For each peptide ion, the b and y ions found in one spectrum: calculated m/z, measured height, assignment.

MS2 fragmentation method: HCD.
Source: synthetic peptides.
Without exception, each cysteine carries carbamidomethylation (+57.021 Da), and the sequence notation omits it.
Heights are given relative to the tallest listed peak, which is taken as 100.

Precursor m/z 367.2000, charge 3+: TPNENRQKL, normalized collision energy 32
-----
132.10 : 24 <y1>;
199.11 : 10 <b2>;
260.20 : 15 <y2>;
313.15 : 4 <b3>;
329.70 : 9 <y5^2+>;
388.26 : 3 <y3>;
394.22 : 15 <y6^2+>;
451.25 : 51 <y7^2+>;
499.77 : 29 <y8^2+>;
544.36 : 9 <y4>;
658.40 : 59 <y5>;
787.44 : 49 <y6>;
901.48 : 100 <y7>
-----

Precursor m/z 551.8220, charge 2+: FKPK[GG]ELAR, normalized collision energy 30
-----
175.12 : 3 <y1>;
276.17 : 15 <b2>;
359.24 : 2 <y3>;
414.24 : 76 <y6^2+>;
478.29 : 9 <y7^2+>;
488.28 : 2 <y4>;
730.42 : 3 <y5>;
827.47 : 100 <y6>
-----

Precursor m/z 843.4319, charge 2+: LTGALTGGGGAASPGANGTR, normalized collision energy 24
-----
175.12 : 3 <y1>;
215.14 : 5 <b2>;
272.16 : 4 <b3>;
276.17 : 1 <y2>;
333.19 : 7 <y3>;
343.20 : 39 <b4>;
447.23 : 8 <y4>;
456.28 : 20 <b5>;
518.27 : 2 <y5>;
557.33 : 13 <b6>;
565.27 : 1 <y14^2+>;
575.29 : 3 <y6>;
614.35 : 7 <b7>;
615.79 : 8 <y15^2+>;
671.37 : 6 <b8>;
672.34 : 100 <y7>;
707.86 : 2 <y17^2+>;
728.39 : 5 <b9>;
736.37 : 13 <y18^2+>;
759.37 : 46 <y8>;
785.42 : 5 <b10>;
786.89 : 5 <y19^2+>;
830.41 : 36 <y9>;
856.45 : 12 <b11>;
901.45 : 15 <y10>;
927.49 : 13 <b12>;
958.47 : 20 <y11>;
1014.52 : 16 <b13>;
1015.49 : 24 <y12>;
1072.51 : 30 <y13>;
1129.53 : 75 <y14>;
1230.58 : 62 <y15>;
1239.63 : 2 <b16>;
1343.67 : 13 <y16>;
1353.68 : 2 <b17>;
1471.72 : 3 <y18>
-----

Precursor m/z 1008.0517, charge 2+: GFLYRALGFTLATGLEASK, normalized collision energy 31
-----
147.11 : 50 <y1>;
234.14 : 100 <y2>;
305.18 : 100 <y3>;
434.22 : 50 <y4>;
604.33 : 50 <y6>;
705.38 : 33 <y7>;
706.39 : 33 <b13^2+>;
776.41 : 33 <y8>;
821.47 : 33 <b7>;
990.55 : 50 <y10>;
1126.60 : 33 <b10>;
1239.69 : 33 <b11>;
1310.73 : 33 <b12>;
1468.79 : 17 <b14>
-----